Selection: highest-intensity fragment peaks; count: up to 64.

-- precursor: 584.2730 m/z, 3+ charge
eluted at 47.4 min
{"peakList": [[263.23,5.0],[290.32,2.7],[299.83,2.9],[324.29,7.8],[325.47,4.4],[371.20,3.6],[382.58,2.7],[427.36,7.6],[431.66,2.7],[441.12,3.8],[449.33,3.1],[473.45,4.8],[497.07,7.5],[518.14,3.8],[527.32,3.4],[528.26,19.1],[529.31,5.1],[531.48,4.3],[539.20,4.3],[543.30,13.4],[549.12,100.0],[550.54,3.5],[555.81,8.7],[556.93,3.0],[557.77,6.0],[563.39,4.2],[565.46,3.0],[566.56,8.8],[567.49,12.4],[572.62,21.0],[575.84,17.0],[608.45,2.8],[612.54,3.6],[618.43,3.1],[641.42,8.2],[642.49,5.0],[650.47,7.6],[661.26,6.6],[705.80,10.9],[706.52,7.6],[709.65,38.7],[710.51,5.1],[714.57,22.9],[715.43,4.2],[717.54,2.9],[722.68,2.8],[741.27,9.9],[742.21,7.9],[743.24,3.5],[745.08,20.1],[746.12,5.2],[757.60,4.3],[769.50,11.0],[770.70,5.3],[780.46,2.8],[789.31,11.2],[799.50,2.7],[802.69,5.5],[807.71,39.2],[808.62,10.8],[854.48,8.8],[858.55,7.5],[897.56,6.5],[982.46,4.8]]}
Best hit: HWQEC[Carbamidomethyl]IQQLTHDR 0.99
Chemical formula: C74H111N25O23S
Calculated monoisotopic mass: 1749.8005 Da
Precursor error: -1.9 ppm
Explained intensity: 31%
Bond coverage: 11 of 12
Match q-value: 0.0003
From protein: Lysosomal-trafficking regulator (Lyst, P97412)
Taxon: Mus musculus
Precursor neutral mass: 1749.797 Da
Fragment ions:
* 807.71 = y12^2+
* 714.57 = y11^2+
* 528.26 = y4
* 789.31 = b12^2+
* 769.50 = y6
* 741.27 = b5
* 854.48 = b6
* 555.81 = b8^2+
* 641.42 = y5
* 324.29 = b2
* 650.47 = y10^2+
* 427.36 = y3
* 897.56 = y7
* 529.31 = y4 13C
* 982.46 = b7
* 612.54 = b9^2+
* 449.33 = y7^2+
* 290.32 = y2

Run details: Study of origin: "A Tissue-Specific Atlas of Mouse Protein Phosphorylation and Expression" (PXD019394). The sample was taken from Mus musculus. Tissue protein extracts separated by SDS-PAGE (65 µg), gel slices digested in-gel with trypsin; phosphopeptides enriched by SCX fractionation and IMAC; LC-MS/MS on LTQ-Velos-Orbitrap. Conditions of this sample: run type: fraction series; material: brain; extract: whole proteome, in-gel tryptic digest; fraction: 1. The proteins were cleaved with trypsin. Peptides were fragmented with CID. Fragment masses are of low resolution, good to about 0.5 m/z.